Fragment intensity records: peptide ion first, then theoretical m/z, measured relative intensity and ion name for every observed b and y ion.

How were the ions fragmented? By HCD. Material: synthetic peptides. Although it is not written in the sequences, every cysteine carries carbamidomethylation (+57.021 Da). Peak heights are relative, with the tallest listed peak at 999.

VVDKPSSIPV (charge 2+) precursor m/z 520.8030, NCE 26
199.144;40[b2] 215.139;999[y2] 442.266;10[b4] 713.383;40[b7] 826.467;609[b8]
842.462;100[y8] 941.530;20[y9]

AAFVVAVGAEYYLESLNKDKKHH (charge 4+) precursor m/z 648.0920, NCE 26
143.081;160[b2] 156.077;240[y1] 275.166;20[y4^2] 290.150;470[b3] 293.136;50[y2]
389.218;260[b4] 421.231;10[y3] 488.287;90[b5] 504.604;10[y12^3] 510.291;10[y8^2]
549.326;20[y4] 553.807;60[y9^2] 558.958;30[y13^3] 559.324;90[b6] 601.972;20[y14^3]
618.328;100[y10^2] 625.651;40[y15^3] 644.659;290[y16^3] 658.392;20[b7] 674.870;150[y11^2]
677.681;480[y17^3] 701.360;360[y18^3] 715.414;20[b8] 734.383;440[y19^3] 756.402;190[y12^2]
766.411;20[b21^3] 767.406;50[y20^3] 816.429;40[y21^3] 837.934;210[y13^2] 902.455;190[y14^2]
937.973;130[y15^2] 966.484;999[y16^2] 1016.018;340[y17^2] 1051.537;410[y18^2] 1101.071;120[y19^2]
1106.607;10[y9]

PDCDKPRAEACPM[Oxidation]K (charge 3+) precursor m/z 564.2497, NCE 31
147.113;240[y1] 213.087;320[b2] 294.148;40[y2] 373.118;160[b3] 391.201;240[y3]
488.145;280[b4] 535.240;80[b9^2] 538.255;200[y9^2] 602.302;480[y10^2] 616.240;80[b5]
622.269;40[y5] 650.774;719[b11^2] 659.816;200[y11^2] 699.300;120[b12^2] 739.831;639[y12^2]
772.818;120[b13^2] 797.345;999[y13^2] 1300.541;40[b11]

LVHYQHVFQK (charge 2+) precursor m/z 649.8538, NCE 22
147.113;90[y1] 213.160;60[b2] 275.171;70[y2] 350.219;180[b3] 422.240;130[y3]
543.778;999[y8^2] 576.801;260[b9^2] 593.312;100[y9^2] 641.341;380[b5] 658.367;60[y5]
877.468;120[b7] 949.489;220[y7] 1024.536;140[b8] 1086.548;90[y8]

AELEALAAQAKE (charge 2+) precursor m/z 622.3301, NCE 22
148.060;200[y1] 201.087;999[b2] 276.155;370[y2] 314.171;689[b3] 347.193;330[y3]
443.214;400[b4] 465.748;20[y9^2] 475.251;260[y4] 514.251;450[b5] 522.290;609[y10^2]
546.288;619[y5] 548.803;140[b11^2] 586.812;30[y11^2] 617.325;869[y6] 627.335;440[b6]
698.372;260[b7] 730.409;470[y7] 769.409;140[b8] 801.446;559[y8] 897.468;80[b9]
930.489;400[y9] 968.505;140[b10] 1043.573;300[y10] 1096.600;40[b11]

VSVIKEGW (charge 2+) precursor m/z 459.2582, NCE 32
187.108;579[b2] 205.097;280[y1] 262.119;50[y2] 366.208;60[y6^2] 391.161;80[y3]
519.256;999[y4] 632.340;909[y5] 713.419;40[b7] 731.409;410[y6] 818.441;659[y7]

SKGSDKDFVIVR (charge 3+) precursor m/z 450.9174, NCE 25
175.119;40[y1] 216.134;130[b2] 243.674;10[y4^2] 274.187;70[y2] 317.208;10[y5^2]
359.672;100[b7^2] 387.271;320[y3] 433.206;80[b8^2] 438.769;50[y7^2] 475.215;40[b5]
482.740;60[b9^2] 486.340;200[y4] 496.282;30[y8^2] 539.798;40[y9^2] 568.309;999[y10^2]
603.310;40[b6] 632.356;20[y11^2] 633.408;120[y5] 718.337;20[b7] 748.435;90[y6]
865.405;20[b8] 964.473;10[b9]

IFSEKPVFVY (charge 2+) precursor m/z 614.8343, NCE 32
182.081;879[y1] 261.160;430[b2] 281.150;300[y2] 348.192;120[b3] 428.218;60[y3]
474.763;50[b8^2] 477.234;60[b4] 605.329;110[b5] 624.339;360[y5] 752.434;210[y6]
801.451;270[b7] 881.477;60[y7] 948.519;999[b8] 968.509;639[y8] 1047.587;180[b9]
1115.577;170[y9]

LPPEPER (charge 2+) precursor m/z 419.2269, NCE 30
175.119;50[y1] 211.144;100[b2] 314.158;140[y5^2] 362.685;729[y6^2] 401.214;170[y3]
530.257;30[y4] 627.310;999[y5] 724.362;60[y6]

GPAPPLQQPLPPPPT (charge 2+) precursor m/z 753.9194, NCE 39
120.066;30[y1] 155.081;100[b2] 217.118;579[y2] 226.119;100[b3] 314.171;999[y3]
323.171;90[b4] 411.224;609[y4] 420.224;60[b5] 508.277;430[y5] 533.308;110[b6]
661.367;130[b7] 789.425;360[b8] 886.478;30[b9] 999.562;180[b10]

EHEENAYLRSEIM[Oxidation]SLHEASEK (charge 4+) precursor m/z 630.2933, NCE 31
147.113;518[y1] 267.109;999[b2] 350.667;571[y6^2] 363.187;54[y3] 396.151;214[b3]
434.225;232[y4] 450.725;36[y8^2] 524.242;54[y9^2] 549.279;107[y14^3] 563.267;553[y5]
580.784;54[y10^2] 627.312;143[y16^3] 665.326;178[y17^3] 679.802;161[b11^2] 700.326;856[y6]
708.341;268[y18^3] 710.274;36[b6] 719.329;54[b18^3] 736.344;428[b12^2] 751.355;571[y19^3]
766.872;54[y13^2] 791.354;196[b20^3] 809.862;107[b13^2] 813.410;196[y7] 823.414;196[y14^2]
853.378;107[b14^2] 900.442;214[y8] 904.946;196[y15^2] 940.465;125[y16^2] 997.486;143[y17^2]

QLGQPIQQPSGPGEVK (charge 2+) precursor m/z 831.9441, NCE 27
147.113;40[y1] 242.150;150[b2] 246.181;60[y2] 299.171;230[b3] 427.230;300[b4]
513.764;20[y10^2] 524.283;30[b5] 529.298;60[y5] 586.320;80[y6] 618.833;460[y12^2]
637.367;60[b6] 673.352;20[y7] 682.862;40[y13^2] 711.373;40[y14^2] 765.425;60[b7]
767.915;20[y15^2] 770.404;649[y8] 893.484;90[b8] 898.463;170[y9] 1026.521;220[y10]
1139.605;50[y11] 1236.658;999[y12] 1364.717;10[y13] 1417.707;10[b14] 1421.738;150[y14]

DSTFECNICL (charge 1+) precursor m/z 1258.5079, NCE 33
292.133;999[y2] 304.114;481[b3] 405.217;84[y3] 451.182;554[b4] 580.225;963[b5]
740.256;385[b6] 808.333;108[y6] 854.299;325[b7] 967.383;710[b8]